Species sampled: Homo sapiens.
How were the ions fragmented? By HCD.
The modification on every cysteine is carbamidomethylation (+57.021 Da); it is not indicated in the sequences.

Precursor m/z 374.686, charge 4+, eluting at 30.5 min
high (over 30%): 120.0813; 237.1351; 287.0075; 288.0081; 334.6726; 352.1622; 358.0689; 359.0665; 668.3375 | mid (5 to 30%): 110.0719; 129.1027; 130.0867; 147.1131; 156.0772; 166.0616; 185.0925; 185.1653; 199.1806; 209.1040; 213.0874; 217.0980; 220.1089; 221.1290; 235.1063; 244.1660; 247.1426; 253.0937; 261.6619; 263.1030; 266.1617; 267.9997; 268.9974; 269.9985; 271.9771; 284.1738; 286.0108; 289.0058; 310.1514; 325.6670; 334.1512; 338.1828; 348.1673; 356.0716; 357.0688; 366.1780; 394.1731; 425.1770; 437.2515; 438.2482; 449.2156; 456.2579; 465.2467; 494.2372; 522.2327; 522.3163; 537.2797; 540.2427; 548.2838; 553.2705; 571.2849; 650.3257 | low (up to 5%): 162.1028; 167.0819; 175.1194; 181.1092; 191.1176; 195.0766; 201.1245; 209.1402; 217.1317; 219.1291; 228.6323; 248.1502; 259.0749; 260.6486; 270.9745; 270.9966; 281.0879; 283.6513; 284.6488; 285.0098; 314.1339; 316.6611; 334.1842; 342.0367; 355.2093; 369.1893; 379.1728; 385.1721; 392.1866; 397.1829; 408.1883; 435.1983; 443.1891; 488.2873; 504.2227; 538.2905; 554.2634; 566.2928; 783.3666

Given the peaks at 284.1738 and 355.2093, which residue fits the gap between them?
A difference of 71.0355 is observed; it matches alanine (A), residue mass 71.0371.

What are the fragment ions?
y1 at 147.1131, y2 at 284.1738, y3 at 355.2093, y4 at 456.2579, y4^2 at 228.6323, y5 at 571.2849, y6 at 668.3375, y6^2 at 334.6726, y7 at 783.3666, y7^2 at 392.1866, b2 at 237.1351, b3 at 352.1622, b4 at 465.2467, b5 at 566.2928, b5^2 at 283.6513, y1-H2O at 129.1027, y1-NH3 at 130.0867, y2-H2O at 266.1617, y3-NH3 at 338.1828, y4-H2O at 438.2482, y5-H2O at 553.2705, y5-NH3 at 554.2634, y6-H2O at 650.3257, y6-H2O^2 at 325.6670, b3-H2O at 334.1512, b5-H2O at 548.2838, a2 at 209.1402, a4 at 437.2515, int. TAH at 310.1514, int. PDT at 314.1339, int. HDI at 366.1780, int. PDTA at 385.1721, int. DTAH at 425.1770, int. PDTAH at 522.2327, imm(H) at 110.0719, imm(F) at 120.0813

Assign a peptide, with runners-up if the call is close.
1. VHDITFDPDTAHK, probability 99%